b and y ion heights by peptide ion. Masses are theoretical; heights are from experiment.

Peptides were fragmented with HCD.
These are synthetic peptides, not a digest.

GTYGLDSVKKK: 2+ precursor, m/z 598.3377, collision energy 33
147.1128 21 y1
159.0764 15 b2
275.2078 22 y2
322.1397 3 b3
379.1612 13 b4
403.3027 21 y3
409.2607 4 y7++
437.7715 20 y8++
502.3712 8 y4
519.3031 51 y9++
569.8270 7 y10++
589.4032 28 y5
704.4301 56 y6
817.5142 24 y7
874.5356 100 y8
1037.5990 32 y9
1049.5626 5 b10

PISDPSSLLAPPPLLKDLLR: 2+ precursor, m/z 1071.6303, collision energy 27
175.1190 3 y1
211.1441 3 b2
288.2030 1 y2
298.1761 2 b3
401.2871 4 y3
413.2031 14 b4
510.2558 1 b5
516.3140 1 y4
581.3713 3 y10++
597.2878 2 b6
644.4090 1 y5
684.3199 5 b7
757.4930 1 y6
797.4039 7 b8
865.5323 17 y16++
910.4880 8 b9
923.0458 1 y17++
966.5618 3 y18++
967.6299 1 y8
981.5251 17 b10
1023.1039 1 y19++
1064.6826 7 y9
1078.5779 1 b11
1161.7354 100 y10
1175.6306 1 b12
1232.7725 26 y11
1345.8566 16 y12
1458.9407 3 y13
1545.9727 3 y14
1633.0048 1 y15
1730.0575 7 y16
1741.9735 1 b17
1968.1416 1 b19

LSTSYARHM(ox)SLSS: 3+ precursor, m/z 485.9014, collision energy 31
106.0499 24 y1
193.0819 25 y2
201.1234 32 b2
306.1660 1 y3
452.7189 3 y8++
458.7354 5 b8++
532.2531 17 b9++
534.2505 8 y9++
540.2334 3 y5
575.7691 47 b10++
577.7666 18 y10++
623.3035 3 b6
628.2904 58 y11++
632.3112 6 b11++
671.8065 100 y12++
675.8271 2 b12++
677.2923 6 y6
779.4046 2 b7
833.3934 3 y7
904.4305 5 y8
1067.4939 4 y9
1154.5259 4 y10

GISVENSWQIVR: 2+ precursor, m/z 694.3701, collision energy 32
171.1128 45 b2
175.1190 33 y1
258.1448 46 b3
274.1874 28 y2
357.2133 3 b4
387.2714 26 y3
451.7458 1 y7++
486.2558 1 b5
515.3300 30 y4
565.8013 1 y9++
600.2988 1 b6
701.4093 34 y5
788.4413 36 y6
873.4101 1 b8
902.4843 68 y7
1001.4687 1 b9
1031.5269 100 y8
1114.5527 1 b10
1130.5953 20 y9
1217.6273 39 y10

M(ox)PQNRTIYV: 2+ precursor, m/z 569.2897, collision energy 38
118.0863 48 y1
281.1496 100 y2
322.1527 20 b5++
372.6765 23 b6++
744.3458 48 b6
765.4254 73 y6
893.4839 48 y7
990.5367 76 y8
1020.4931 17 b8

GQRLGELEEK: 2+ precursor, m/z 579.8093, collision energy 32
147.1128 63 y1
186.0873 9 b2
276.1554 67 y2
321.1719 3 b6++
342.1884 15 b3
377.7140 5 b7++
405.1980 11 y3
442.2352 6 b8++
455.2725 6 b4
487.2693 2 y8++
506.7565 2 b9++
512.2939 6 b5
518.2820 17 y4
551.2986 2 y9++
641.3365 65 b6
647.3246 2 y5
704.3461 8 y6
754.4206 37 b7
817.4302 8 y7
883.4632 100 b8
973.5313 2 y8
1012.5058 47 b9

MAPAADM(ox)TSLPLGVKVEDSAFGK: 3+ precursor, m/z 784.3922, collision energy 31
147.1128 73 y1
203.0849 31 b2
204.1343 39 y2
300.1376 30 b3
351.2027 24 y3
490.7560 30 y9++
509.2718 25 y5
673.8694 93 y13++
730.4114 23 y14++
753.3414 30 y7
773.9274 30 y15++
824.4512 33 y16++
852.4098 77 y8
955.4824 75 y18++
980.5048 76 y9
991.0010 89 y19++
1026.5195 70 y20++
1075.0459 35 y21++
1346.7314 100 y13